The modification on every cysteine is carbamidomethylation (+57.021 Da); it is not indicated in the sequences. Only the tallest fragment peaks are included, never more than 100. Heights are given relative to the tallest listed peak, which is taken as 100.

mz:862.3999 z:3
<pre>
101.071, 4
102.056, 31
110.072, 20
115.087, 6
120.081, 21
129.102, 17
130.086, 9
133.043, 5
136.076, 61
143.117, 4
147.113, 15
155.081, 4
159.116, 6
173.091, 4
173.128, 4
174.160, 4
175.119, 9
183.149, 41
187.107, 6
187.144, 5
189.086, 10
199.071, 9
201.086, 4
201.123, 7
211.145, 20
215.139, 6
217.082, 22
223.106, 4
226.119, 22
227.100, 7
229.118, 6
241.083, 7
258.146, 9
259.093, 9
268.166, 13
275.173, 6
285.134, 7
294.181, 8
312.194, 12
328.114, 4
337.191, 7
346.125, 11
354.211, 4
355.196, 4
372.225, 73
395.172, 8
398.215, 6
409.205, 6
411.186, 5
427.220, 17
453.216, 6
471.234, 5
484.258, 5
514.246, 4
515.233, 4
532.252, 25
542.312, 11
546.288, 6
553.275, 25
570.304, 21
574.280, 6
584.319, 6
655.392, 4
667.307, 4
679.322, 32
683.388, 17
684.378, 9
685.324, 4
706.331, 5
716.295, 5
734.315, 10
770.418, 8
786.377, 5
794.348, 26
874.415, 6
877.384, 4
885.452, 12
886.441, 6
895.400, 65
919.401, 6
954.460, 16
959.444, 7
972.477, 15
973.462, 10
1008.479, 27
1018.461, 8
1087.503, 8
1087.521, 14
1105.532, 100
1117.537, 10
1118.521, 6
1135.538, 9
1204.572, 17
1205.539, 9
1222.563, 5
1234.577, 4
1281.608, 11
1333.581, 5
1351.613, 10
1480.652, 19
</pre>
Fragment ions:
mz,ion
147.11,y1
275.17,y2
372.23,y3
532.25,y4
679.32,y5
794.35,y6
895.40,y7
1008.48,y8
1105.53,y9
553.28,y9++
1234.58,y10
187.11,b2
570.30,b5
683.39,b6
770.42,b7
885.45,b8
972.48,b9
1135.54,b10
1222.56,b11
1351.61,b12
1480.65,b13
129.10,y1-H2O
130.09,y1-NH3
258.15,y2-NH3
354.21,y3-H2O
355.20,y3-NH3
514.25,y4-H2O
515.23,y4-NH3
877.38,y7-H2O
1087.52,y9-H2O
268.17,b3-H2O
954.46,b9-H2O
1117.54,b10-H2O
1204.57,b11-H2O
667.31,b12-H2O++
1018.46,b18-H2O++
159.12,a2
542.31,a5
655.39,a6
173.13,internal LS-CO
183.15,internal PL-CO
187.14,internal LT-CO
189.09,internal SE-CO
199.07,internal SE-H2O
201.12,internal LS
211.15,internal PL
215.14,internal LT
217.08,internal SE
226.12,internal PQ
227.10,internal EP
241.08,internal EE-H2O
259.09,internal EE
285.13,internal FH
294.18,internal PLT-H2O
312.19,internal PLT
328.11,internal SEE-H2O
346.13,internal SEE
398.22,internal FHL
427.22,internal PLTD
471.23,internal SVFH
734.32,internal PLTDFC
101.07,imm Q
102.06,imm E
110.07,imm H
120.08,imm F
133.04,imm C(cam)
136.08,imm Y
Match: VSVFHLSDSYSEEPLTDFCPQK, firm, 99%
Modifications: only the fixed ones
Chemical formula: C115H169N27O39S
Theoretical neutral mass: 2584.1792 Da
Mass error: -0.5 ppm
Bonds covered: 18 of 21
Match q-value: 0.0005
Source protein: Protein RRP5 homolog (Pdcd11, D3ZNI3)
Protein's organism: Rattus norvegicus
Precursor neutral mass: 2584.178 Da

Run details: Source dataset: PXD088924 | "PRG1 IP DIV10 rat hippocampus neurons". The sample is from Rattus norvegicus. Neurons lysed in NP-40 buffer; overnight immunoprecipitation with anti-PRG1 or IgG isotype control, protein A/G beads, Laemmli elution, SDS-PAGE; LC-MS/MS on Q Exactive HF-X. Experimental condition: material: primary hippocampal neurons, immunoprecipitate; time: 10 days in vitro. The proteins were cleaved with trypsin. The instrument was Q Exactive HF-X. Charge deconvolution was applied to those fragments whose charge was readable.